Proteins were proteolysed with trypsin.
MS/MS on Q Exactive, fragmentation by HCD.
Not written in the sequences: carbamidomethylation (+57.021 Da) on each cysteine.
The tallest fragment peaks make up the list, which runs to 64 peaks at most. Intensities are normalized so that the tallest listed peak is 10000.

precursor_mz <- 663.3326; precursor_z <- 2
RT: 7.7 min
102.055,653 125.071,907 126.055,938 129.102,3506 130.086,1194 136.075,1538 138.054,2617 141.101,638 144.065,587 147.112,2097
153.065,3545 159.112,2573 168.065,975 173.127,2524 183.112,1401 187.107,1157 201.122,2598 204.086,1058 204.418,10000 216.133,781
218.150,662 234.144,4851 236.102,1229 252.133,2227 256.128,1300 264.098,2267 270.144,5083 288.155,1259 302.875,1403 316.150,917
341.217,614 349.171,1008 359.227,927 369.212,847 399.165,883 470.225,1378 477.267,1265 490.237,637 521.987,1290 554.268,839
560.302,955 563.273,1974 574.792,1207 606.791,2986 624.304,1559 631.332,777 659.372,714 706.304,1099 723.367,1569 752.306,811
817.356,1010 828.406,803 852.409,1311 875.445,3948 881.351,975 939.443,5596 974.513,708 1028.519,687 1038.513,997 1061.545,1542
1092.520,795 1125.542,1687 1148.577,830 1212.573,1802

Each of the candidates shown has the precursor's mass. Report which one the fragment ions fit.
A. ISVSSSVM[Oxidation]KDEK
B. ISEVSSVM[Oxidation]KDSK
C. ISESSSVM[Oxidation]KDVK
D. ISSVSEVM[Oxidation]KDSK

The answer is D.

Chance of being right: 99%
Identified fragments: Imm-E 102.055, y1-18 129.102, y1-17 130.086, y1 147.112, SV-28 internal 159.112, a2 173.127, b2-18 183.112, SV internal 187.107, b2 201.122, y2-18 216.133, y2 234.144, b3-18 270.144, b3 288.155, VSE internal 316.150, y3 349.171, b4-18 369.212, y8(2+) 470.225, y4 477.267, y10-18(2+) 554.268, y5-64 560.302, y10(2+) 563.273, y11-64(2+) 574.792, y11(2+) 606.791, y5 624.304, p-64(2+) 631.332, y6-64 659.372, y6 723.367, y7 852.409, y8-64 875.445, y8 939.443, y9-64 974.513, b10-64 1028.519, y9 1038.513, y10-64 1061.545, b10 1092.520, y10 1125.542, y11-64 1148.577, y11 1212.573